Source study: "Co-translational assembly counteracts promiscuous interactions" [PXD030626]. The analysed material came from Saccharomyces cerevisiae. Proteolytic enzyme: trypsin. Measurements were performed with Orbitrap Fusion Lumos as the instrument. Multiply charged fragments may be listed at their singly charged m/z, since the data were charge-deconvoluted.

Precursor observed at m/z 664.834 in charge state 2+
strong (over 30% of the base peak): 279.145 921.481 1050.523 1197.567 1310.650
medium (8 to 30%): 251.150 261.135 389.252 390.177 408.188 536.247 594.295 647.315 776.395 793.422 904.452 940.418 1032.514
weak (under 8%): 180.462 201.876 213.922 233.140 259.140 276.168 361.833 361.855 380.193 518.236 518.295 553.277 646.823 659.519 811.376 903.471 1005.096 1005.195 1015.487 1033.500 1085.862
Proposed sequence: (+27.99)-IHEQQFELTR - 85%
PTMs: formylation on the N-terminus; Chemical formula: C58H89N17O19; Matched intensity: 69%; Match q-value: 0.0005; Source protein: Nucleoporin NUP82 (NUP82, P40368); Residues: 553-562; Measured neutral mass: 1327.653 Da
Marked peaks:
251.150: a2
259.140: y2-NH3
261.135: b2-H2O
276.168: y2
279.145: b2
380.193: a3
389.252: y3
390.177: b3-H2O
408.188: b3
518.236: b4-H2O
518.295: y4
536.247: b4
594.295: y9^2
776.395: y6-NH3
793.422: y6
811.376: b6
903.471: y7-H2O
904.452: y7-NH3
921.481: y7
940.418: b7
1032.514: y8-H2O
1033.500: y8-NH3
1050.523: y8